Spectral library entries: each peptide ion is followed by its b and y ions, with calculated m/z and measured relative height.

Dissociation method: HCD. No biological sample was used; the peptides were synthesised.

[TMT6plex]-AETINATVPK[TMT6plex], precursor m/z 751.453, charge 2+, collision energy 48
301.207	34	b1
376.276	25	y1
430.250	68	b2
473.328	100	y2
531.298	70	b3
572.397	5	y3
644.382	27	b4
673.445	2	y4
744.482	2	y5
758.425	40	b5
829.462	23	b6
930.509	7	b7

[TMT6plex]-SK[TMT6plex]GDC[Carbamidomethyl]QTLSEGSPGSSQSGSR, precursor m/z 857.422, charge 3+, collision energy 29
175.119	10	y1
317.202	3	b1
319.172	3	y3
337.734	5	b2(2+)
406.204	6	y4
423.758	91	b4(2+)
431.704	28	y9(2+)
503.773	11	b5(2+)
534.263	3	y5
567.802	39	b6(2+)
618.326	79	b7(2+)
621.295	9	y6
674.868	66	b8(2+)
708.327	7	y7
718.384	41	b9(2+)
765.349	14	y8
782.906	47	b10(2+)
811.416	29	b11(2+)
854.932	56	b12(2+)
862.401	100	y9
949.433	19	y10
1006.455	70	y11
1019.002	4	b16(2+)
1083.031	3	b17(2+)
1134.598	6	b6
1135.497	28	y12
1198.574	10	b20(2+)
1222.529	70	y13
1235.645	8	b7
1335.614	24	y14
1348.729	5	b8
1436.661	12	y15
1621.826	3	b11
1724.750	15	y17

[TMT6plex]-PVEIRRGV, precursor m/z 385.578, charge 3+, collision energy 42
118.086	9	y1
175.108	6	y2
300.701	48	y5(2+)
327.223	14	b1
331.209	25	y3
365.222	9	y6(2+)
412.763	3	b5(2+)
414.756	6	y7(2+)
426.291	100	b2
555.334	57	b3
600.394	4	y5
668.418	4	b4
729.437	7	y6
828.505	4	y7

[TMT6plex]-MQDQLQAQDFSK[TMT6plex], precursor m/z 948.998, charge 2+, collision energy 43
361.211	39	b1
376.276	27	y1
463.308	24	y2
489.269	21	b2
604.296	100	b3
610.376	39	y3
725.403	12	y4
732.355	50	b4
845.439	20	b5
853.462	7	y5
924.499	10	y6
973.497	18	b6
1044.535	5	b7
1052.557	3	y7
1165.641	3	y8
1172.593	2	b8
1287.620	5	b9
1293.700	2	y9